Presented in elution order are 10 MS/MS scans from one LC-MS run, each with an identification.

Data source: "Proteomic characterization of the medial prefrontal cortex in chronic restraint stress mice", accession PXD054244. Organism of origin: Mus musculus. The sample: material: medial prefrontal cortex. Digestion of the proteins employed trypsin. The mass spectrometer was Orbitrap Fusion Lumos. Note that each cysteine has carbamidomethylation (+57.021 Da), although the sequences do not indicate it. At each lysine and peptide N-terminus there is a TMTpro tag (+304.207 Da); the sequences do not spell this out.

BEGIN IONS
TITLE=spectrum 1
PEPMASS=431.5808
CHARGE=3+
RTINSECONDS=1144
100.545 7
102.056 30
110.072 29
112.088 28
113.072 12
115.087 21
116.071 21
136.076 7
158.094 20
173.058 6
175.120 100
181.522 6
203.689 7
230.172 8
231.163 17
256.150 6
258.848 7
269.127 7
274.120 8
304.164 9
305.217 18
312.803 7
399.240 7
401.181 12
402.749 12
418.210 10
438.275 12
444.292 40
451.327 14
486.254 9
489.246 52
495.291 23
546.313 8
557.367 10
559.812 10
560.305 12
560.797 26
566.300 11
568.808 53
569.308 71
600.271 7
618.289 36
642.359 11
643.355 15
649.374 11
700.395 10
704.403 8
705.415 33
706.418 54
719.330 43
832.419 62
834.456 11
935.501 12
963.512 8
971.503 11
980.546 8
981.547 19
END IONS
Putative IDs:
  RLTEANER: 0.99
Protein's organism: Mus musculus
Measured neutral mass: 1291.721 Da
Peak annotations: 102.056 (Imm-E), 112.088 (Imm-R-NH3), 158.094 (y1-NH3), 175.120 (y1), 231.163 (b1++), 304.164 (y2), 305.217 (whole tag), 401.181 (y3-NH3), 402.749 (b4++), 418.210 (y3), 438.275 (b5++), 489.246 (y4), 495.291 (b6++), 557.367 (b2-NH3), 559.812 (b7++), 600.271 (y5-H2O), 618.289 (y5), 719.330 (y6), 832.419 (y7)

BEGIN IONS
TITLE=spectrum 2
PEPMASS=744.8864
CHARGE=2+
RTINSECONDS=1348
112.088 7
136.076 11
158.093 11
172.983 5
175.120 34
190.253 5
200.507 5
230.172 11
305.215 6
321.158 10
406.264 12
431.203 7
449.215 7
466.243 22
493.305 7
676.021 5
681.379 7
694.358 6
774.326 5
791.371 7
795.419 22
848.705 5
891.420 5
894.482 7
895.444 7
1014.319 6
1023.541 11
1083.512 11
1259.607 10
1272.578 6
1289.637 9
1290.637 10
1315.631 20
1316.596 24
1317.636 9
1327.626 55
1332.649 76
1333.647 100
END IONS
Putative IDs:
  TSTSNVEQYR: 0.99
Protein's organism: Mus musculus
Measured neutral mass: 1487.758 Da
Peak annotations: 112.088 (Imm-R-NH3), 136.076 (Imm-Y), 158.093 (y1-NH3), 175.120 (y1), 305.215 (whole tag), 321.158 (y2-NH3), 406.264 (b1), 449.215 (y3-NH3), 466.243 (y3), 681.379 (b4), 694.358 (y5), 791.371 (y6-NH3), 795.419 (b5), 894.482 (b6), 895.444 (y7), 1023.541 (b7), 1083.512 (y9)

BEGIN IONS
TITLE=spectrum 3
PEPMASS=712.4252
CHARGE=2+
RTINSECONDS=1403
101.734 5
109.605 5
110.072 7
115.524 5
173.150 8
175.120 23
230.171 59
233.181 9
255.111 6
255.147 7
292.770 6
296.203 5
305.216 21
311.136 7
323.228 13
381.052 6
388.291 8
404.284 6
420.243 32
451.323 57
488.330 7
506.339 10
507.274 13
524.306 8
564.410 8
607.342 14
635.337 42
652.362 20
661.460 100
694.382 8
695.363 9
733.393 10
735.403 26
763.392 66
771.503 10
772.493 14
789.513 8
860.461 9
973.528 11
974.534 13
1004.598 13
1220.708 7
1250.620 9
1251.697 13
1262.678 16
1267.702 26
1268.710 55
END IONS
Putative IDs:
  DSQQPIK: 0.99
Protein's organism: Mus musculus
Measured neutral mass: 1422.836 Da
Peak annotations: 305.216 (whole tag), 420.243 (b1), 451.323 (y1), 507.274 (b2), 564.410 (y2), 607.342 (a3), 635.337 (b3), 661.460 (y3), 735.403 (a4), 763.392 (b4), 771.503 (y4-H2O), 772.493 (y4-NH3), 789.513 (y4), 973.528 (b6), 974.534 (b6 iso1), 1004.598 (y6)

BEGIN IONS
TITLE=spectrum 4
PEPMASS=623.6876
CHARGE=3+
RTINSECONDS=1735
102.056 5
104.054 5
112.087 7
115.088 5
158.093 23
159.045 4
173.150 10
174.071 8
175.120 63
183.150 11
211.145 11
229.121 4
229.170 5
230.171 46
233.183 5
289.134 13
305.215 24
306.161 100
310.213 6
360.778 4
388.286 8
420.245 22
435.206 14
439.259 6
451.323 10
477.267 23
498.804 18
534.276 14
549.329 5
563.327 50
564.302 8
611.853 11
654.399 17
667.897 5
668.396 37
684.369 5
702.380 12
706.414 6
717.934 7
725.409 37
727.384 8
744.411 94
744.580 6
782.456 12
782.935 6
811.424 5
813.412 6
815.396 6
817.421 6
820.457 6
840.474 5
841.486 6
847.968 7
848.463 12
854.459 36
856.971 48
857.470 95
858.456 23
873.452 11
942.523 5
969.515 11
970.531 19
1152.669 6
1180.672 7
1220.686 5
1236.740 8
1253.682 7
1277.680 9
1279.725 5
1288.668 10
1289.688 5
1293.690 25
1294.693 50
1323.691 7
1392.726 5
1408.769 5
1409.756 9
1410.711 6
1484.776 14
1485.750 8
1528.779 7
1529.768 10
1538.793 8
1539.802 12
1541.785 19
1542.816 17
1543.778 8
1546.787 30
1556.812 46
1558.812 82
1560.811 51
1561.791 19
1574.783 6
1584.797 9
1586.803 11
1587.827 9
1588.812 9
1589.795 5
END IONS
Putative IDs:
  DGSKEPIVEMR: 0.99
Protein's organism: Mus musculus
Measured neutral mass: 1868.041 Da
Peak annotations: 102.056 (Imm-E), 104.054 (Imm-M), 112.087 (Imm-R-NH3), 158.093 (y1-NH3), 175.120 (y1), 289.134 (y2-NH3), 305.215 (whole tag), 306.161 (y2), 310.213 (internal PIV), 420.245 (b1), 435.206 (y3), 439.259 (internal EPIV), 477.267 (b2), 498.804 (b4++), 534.276 (y4), 563.327 (b5++), 564.302 (b3), 611.853 (b6++), 668.396 (b7++), 706.414 (internal GSKE), 717.934 (b8++), 725.409 (y10++), 727.384 (y6-NH3), 744.411 (y6), 782.456 (b9++), 847.968 (b10++), 848.463 (b10++ iso1), 873.452 (y7)

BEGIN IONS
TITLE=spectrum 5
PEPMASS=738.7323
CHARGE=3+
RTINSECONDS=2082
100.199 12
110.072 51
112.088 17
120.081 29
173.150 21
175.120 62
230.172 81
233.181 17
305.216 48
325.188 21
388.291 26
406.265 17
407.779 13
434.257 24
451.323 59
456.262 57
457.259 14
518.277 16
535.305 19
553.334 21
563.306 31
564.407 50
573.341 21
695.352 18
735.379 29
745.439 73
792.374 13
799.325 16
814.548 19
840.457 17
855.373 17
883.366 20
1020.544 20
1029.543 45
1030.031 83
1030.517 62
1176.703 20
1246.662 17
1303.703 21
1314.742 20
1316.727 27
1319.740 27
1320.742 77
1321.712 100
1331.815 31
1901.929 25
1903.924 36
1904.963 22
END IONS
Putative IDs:
  EECCPGKPLNVFR: 0.99
Protein's organism: Mus musculus
Measured neutral mass: 2213.175 Da
Peak annotations: 112.088 (Imm-R-NH3), 120.081 (Imm-F), 175.120 (y1), 305.216 (whole tag), 325.188 (internal PLN), 406.265 (a1), 434.257 (b1), 518.277 (y4-NH3), 535.305 (y4), 563.306 (b2), 695.352 (a3), 735.379 (b7++), 745.439 (y6), 840.457 (b9++), 855.373 (a4), 883.366 (b4), 1020.544 (b12++), 1331.815 (y9)

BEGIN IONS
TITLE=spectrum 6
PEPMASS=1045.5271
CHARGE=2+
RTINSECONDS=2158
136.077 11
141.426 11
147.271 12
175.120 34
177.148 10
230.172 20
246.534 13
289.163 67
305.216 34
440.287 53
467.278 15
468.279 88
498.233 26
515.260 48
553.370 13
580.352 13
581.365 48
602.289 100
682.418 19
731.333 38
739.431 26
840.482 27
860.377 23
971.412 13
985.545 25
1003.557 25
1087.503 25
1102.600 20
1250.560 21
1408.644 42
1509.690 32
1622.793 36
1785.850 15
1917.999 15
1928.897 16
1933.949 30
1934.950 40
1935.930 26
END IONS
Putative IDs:
  YLTGTYVQEESPEGGR: 0.99
Measured neutral mass: 2089.040 Da
Peak annotations: 136.077 (Imm-Y), 175.120 (y1), 289.163 (y3), 305.216 (whole tag), 440.287 (a1), 468.279 (b1), 498.233 (y5-NH3), 515.260 (y5), 553.370 (a2), 581.365 (b2), 602.289 (y6), 682.418 (b3), 731.333 (y7), 739.431 (b4), 840.482 (b5), 860.377 (y8), 971.412 (y9-NH3), 985.545 (b6-H2O), 1003.557 (b6), 1087.503 (y10), 1102.600 (b7), 1250.560 (y11), 1408.644 (y13), 1509.690 (y14), 1622.793 (y15)

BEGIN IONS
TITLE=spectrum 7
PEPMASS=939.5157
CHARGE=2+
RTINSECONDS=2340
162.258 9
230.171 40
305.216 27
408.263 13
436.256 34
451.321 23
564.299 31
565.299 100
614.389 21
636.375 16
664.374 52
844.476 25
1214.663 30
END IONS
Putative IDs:
  MEVPSSVTEYK: 0.99
Protein's organism: Mus musculus
Measured neutral mass: 1877.017 Da
Peak annotations: 305.216 (whole tag), 408.263 (a1), 436.256 (b1), 451.321 (y1), 565.299 (b2), 614.389 (y2), 636.375 (a3), 664.374 (b3), 844.476 (y4), 1214.663 (y8)

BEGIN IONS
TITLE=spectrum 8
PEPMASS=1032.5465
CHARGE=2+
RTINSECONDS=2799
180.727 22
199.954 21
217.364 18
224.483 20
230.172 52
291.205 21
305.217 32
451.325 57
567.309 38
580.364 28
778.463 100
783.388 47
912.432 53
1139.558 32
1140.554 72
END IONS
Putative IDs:
  FDTDELNFPTEK: 0.99
Protein's organism: Mus musculus
Measured neutral mass: 2063.078 Da
Peak annotations: 305.217 (whole tag), 451.325 (y1), 567.309 (b2), 580.364 (y2), 778.463 (y4), 783.388 (b4), 912.432 (b5), 1139.558 (b7)

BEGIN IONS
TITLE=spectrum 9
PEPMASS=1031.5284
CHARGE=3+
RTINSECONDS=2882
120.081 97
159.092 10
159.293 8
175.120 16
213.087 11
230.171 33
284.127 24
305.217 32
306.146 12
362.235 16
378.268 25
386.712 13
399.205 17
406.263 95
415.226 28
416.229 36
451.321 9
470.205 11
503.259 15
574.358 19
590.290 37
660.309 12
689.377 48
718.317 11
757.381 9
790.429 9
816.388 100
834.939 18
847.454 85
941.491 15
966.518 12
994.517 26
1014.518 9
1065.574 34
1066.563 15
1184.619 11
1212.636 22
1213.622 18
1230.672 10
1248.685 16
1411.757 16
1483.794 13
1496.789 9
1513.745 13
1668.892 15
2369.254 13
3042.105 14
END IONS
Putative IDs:
  TPADTGFAFPDWAYKPESSPGSR: 0.99
Protein's organism: Mus musculus
Measured neutral mass: 3091.563 Da
Peak annotations: 120.081 (Imm-F), 159.092 (Imm-W), 175.120 (y1), 213.087 (internal PD), 284.127 (internal PAD), 305.217 (whole tag), 306.146 (internal TGF), 378.268 (a1), 399.205 (y4-NH3), 406.263 (b1), 416.229 (y4), 470.205 (internal PDWA), 503.259 (y5), 574.358 (b3), 590.290 (y6), 689.377 (b4), 790.429 (b5), 816.388 (y8), 834.939 (y12++), 847.454 (b6), 994.517 (b7), 1014.518 (y15++), 1065.574 (b8), 1212.636 (b9), 1230.672 (y9-H2O), 1248.685 (y9), 1411.757 (y10), 1668.892 (y12)

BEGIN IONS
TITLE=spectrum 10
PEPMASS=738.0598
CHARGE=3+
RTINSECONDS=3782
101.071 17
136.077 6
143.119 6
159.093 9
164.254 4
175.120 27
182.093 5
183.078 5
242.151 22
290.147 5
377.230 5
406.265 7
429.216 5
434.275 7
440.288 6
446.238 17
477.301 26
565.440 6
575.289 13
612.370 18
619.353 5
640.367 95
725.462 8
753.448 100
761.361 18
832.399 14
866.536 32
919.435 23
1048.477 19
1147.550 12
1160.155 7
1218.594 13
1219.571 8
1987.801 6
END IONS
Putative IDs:
  TAYILQAVESAWEGVDR: 0.99
Protein's organism: Mus musculus
Measured neutral mass: 2211.158 Da
Peak annotations: 101.071 (Imm-Q), 136.077 (Imm-Y), 159.093 (Imm-W), 175.120 (y1), 242.151 (internal LQ), 290.147 (y2), 406.265 (b1), 429.216 (y4-NH3), 446.238 (y4), 477.301 (b2), 612.370 (a3), 640.367 (b3), 725.462 (a4), 753.448 (b4), 761.361 (y6), 832.399 (y7), 866.536 (b5), 919.435 (y8), 1048.477 (y9), 1147.550 (y10), 1218.594 (y11)